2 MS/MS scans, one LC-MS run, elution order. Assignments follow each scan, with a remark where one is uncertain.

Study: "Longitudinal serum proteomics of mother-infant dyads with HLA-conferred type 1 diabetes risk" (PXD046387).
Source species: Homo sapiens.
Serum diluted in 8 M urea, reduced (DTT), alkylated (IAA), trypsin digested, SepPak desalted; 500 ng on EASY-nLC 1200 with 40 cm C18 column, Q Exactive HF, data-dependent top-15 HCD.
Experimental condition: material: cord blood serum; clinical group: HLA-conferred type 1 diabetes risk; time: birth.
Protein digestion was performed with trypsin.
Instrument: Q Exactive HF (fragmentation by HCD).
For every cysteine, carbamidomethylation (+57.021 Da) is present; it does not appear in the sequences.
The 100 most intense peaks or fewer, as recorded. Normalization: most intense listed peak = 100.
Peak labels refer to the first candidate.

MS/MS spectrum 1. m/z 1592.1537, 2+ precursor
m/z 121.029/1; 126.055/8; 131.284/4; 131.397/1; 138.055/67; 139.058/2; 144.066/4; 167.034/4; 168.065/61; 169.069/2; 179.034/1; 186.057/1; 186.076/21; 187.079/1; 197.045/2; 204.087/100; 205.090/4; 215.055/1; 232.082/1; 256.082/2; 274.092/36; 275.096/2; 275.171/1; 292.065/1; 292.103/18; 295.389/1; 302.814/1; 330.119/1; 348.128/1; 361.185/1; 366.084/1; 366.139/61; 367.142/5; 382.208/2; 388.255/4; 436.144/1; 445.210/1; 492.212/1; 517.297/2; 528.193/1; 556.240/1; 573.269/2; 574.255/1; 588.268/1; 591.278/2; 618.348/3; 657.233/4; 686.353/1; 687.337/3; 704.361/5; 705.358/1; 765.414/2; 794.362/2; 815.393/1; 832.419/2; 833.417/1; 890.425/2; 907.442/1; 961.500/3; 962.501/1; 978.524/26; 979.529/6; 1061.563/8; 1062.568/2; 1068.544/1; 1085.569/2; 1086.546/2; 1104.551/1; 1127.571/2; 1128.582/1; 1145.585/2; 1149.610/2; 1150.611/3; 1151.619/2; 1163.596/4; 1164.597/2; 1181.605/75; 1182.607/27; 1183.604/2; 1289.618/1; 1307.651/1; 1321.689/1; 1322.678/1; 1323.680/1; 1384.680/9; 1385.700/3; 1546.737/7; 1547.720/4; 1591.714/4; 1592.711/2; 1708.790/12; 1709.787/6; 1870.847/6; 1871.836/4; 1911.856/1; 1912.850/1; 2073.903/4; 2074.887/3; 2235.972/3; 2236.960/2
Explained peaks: 275.17 y2 | 388.26 y3 | 517.30 y4 | 618.35 y5 | 765.41 y6 | 591.28 b5 | 704.36 b6 | 832.42 b7 | 445.21 b4-17 | 573.27 b5-18 | 574.26 b5-17 | 687.34 b6-17 | 815.39 b7-17 | 138.06 HexNAc fragment oxonium | 144.07 HexNAc fragment oxonium | 168.07 HexNAc-2H2O oxonium | 186.08 HexNAc-H2O oxonium | 204.09 HexNAc oxonium | 274.09 NeuAc-H2O oxonium | 292.10 NeuAc oxonium | 366.14 HexHexNAc oxonium | 528.19 Hex2HexNAc oxonium | 657.23 HexHexNAcNeuAc oxonium | 978.52 Y0 | 1181.61 Y1 | 1384.68 Y2 | 1546.74 Y3 | 1708.79 Y4 | 1870.85 Y5 | 492.21 int(NFTE) | 139.06 HexNAc fragment oxonium iso1 | 169.07 HexNAc-2H2O oxonium iso1 | 187.08 HexNAc-H2O oxonium iso1 | 205.09 HexNAc oxonium iso1 | 275.10 NeuAc-H2O oxonium iso1 | 367.14 HexHexNAc oxonium iso1 | 705.36 b6 iso1 | 833.42 b7 iso1 | 979.53 Y0 iso1 | 1182.61 Y1 iso1 | 1183.60 Y1 iso2 | 1709.79 Y4 iso1 | 1871.84 Y5 iso1
Suggested sequence: VN[+2204.7724]FTEIQK
P(correct): 90%
Formula: C128H207N17O75 | Calculated monoisotopic mass: 3182.2906 Da | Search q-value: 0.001 | Stretches of unproven order: V1-N2

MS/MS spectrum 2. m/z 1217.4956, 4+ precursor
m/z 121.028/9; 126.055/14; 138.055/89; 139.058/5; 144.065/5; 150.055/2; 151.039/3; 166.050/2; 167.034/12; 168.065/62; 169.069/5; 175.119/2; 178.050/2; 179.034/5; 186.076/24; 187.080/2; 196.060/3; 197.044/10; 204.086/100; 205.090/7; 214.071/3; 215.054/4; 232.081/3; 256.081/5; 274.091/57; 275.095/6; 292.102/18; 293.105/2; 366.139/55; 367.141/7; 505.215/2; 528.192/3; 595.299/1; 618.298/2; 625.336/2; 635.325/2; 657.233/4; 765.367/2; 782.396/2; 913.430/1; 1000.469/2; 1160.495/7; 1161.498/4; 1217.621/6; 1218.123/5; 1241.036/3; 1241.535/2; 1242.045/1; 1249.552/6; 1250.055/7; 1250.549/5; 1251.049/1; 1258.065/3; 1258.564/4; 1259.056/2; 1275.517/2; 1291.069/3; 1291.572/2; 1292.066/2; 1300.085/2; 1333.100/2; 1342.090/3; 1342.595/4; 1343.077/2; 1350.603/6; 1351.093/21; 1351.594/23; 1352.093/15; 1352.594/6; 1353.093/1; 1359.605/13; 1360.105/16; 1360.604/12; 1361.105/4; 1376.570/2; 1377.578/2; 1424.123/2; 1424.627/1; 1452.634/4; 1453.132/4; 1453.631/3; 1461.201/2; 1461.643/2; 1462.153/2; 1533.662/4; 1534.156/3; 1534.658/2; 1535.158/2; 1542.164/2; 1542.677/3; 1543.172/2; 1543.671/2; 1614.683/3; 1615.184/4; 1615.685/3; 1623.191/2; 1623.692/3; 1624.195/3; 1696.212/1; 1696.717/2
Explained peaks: -
Suggested sequence: none found